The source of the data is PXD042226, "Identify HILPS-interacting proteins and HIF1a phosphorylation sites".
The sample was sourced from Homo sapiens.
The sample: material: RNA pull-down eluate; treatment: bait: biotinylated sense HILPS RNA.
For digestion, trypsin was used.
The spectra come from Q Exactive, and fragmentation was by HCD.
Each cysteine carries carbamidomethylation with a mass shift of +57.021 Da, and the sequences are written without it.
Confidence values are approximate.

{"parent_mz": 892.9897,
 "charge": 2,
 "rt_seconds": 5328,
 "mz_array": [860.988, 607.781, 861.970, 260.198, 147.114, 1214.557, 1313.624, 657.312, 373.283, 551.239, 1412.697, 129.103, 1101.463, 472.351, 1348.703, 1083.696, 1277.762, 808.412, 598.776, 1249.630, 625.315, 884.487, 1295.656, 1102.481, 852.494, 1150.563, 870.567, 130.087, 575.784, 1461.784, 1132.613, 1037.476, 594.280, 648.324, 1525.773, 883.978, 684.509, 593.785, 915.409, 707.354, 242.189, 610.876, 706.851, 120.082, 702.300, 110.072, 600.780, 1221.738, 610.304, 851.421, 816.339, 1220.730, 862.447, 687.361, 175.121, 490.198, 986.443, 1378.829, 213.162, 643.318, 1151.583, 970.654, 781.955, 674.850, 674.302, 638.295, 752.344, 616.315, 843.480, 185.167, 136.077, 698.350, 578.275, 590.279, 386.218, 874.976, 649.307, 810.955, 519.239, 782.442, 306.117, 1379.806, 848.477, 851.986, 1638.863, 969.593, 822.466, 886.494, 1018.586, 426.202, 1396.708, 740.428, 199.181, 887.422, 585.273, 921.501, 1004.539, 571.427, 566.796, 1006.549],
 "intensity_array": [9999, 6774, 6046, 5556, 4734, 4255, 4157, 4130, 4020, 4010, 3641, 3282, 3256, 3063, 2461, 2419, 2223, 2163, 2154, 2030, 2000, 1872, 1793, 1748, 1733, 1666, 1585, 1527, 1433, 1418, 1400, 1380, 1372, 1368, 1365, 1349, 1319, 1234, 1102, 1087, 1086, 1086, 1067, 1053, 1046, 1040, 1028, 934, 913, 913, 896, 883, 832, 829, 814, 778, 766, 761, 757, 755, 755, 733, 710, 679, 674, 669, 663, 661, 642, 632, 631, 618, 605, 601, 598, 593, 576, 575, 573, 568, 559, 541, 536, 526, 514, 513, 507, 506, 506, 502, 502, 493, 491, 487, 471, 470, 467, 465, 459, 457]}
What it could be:
1) GTM[Oxidation]TTGHNVADLVVILK - 99%
Modified residues: oxidation on M3
Precursor error: +8.2 ppm
Backbone bonds with an ion: 14 of 16
Protein match: Interleukin enhancer-binding factor 2 (ILF2, Q12905)
Protein positions: 111-127
Taxon: Homo sapiens
Precursor neutral mass: 1783.965 Da
Order not fixed by the main ion series: G1-M3
Peak assignments:
immonium H 110.072
y1-H2O 129.103
y1-NH3 130.087
y1 147.114
int. LV-CO 185.167
int. LV 213.162
y2-H2O 242.189
y2 260.198
b3 306.117
y3 373.283
y4 472.351
b5-H2O 490.198
b11^2 551.239
y5 571.427
b12-H2O^2 598.776
b12^2 607.781
y11^2 610.876
b7-CH4SO 638.295
b13^2 657.312
a7 674.302
y6 684.509
b14-NH3^2 698.350
b7 702.300
b14^2 706.851
b14^2 13C 707.354
y14^2 740.428
b8 816.339
precursor-CH4SO^2 860.988
y8 870.567
precursor-H2O^2 883.978
precursor-NH3^2 884.487
b9 915.409
b10 986.443
b11-CH4SO 1037.476
y10 1083.696
b11 1101.463
b12-CH4SO 1150.563
b12 1214.557
y11 1220.730
y11 13C 1221.738
b13-CH4SO 1249.630
y12 1277.762
b13 1313.624
b14-CH4SO 1348.703
y13 1378.829
b14 1412.697
b15-CH4SO 1461.784
b15 1525.773
b16 1638.863